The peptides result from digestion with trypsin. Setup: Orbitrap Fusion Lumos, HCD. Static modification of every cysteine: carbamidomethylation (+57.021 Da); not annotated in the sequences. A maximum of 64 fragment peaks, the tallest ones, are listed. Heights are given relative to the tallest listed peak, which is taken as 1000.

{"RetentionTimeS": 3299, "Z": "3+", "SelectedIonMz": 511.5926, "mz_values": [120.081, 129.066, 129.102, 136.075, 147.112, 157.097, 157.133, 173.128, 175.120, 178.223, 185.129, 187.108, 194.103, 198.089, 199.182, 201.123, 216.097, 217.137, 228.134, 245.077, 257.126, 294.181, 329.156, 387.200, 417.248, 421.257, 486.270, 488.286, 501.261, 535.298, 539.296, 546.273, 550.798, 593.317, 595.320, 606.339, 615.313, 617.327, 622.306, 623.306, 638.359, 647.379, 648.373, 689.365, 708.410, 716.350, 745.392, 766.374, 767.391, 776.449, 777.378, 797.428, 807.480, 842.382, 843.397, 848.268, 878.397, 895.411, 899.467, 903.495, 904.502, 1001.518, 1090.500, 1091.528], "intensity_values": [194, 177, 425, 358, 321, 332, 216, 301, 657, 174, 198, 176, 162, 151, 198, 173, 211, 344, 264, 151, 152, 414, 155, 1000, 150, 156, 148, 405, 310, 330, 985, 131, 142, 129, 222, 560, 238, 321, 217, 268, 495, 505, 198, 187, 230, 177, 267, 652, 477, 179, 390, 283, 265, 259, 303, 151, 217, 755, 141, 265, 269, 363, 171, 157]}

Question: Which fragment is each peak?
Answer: y_1 (175.120) | y_3 (421.257) | y_4 (535.298) | y_5 (606.339) | y_6 (766.374) | y_7 (895.411) | b_3 (329.156) | b_5 (539.296) | b_6 (638.359) | b_7 (767.391) | y_7-NH3 (878.397) | immonium F (120.081)

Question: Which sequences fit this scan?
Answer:
- GRDPLVECANFVR (99%)

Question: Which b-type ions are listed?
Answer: b3, b5, b6 and b7.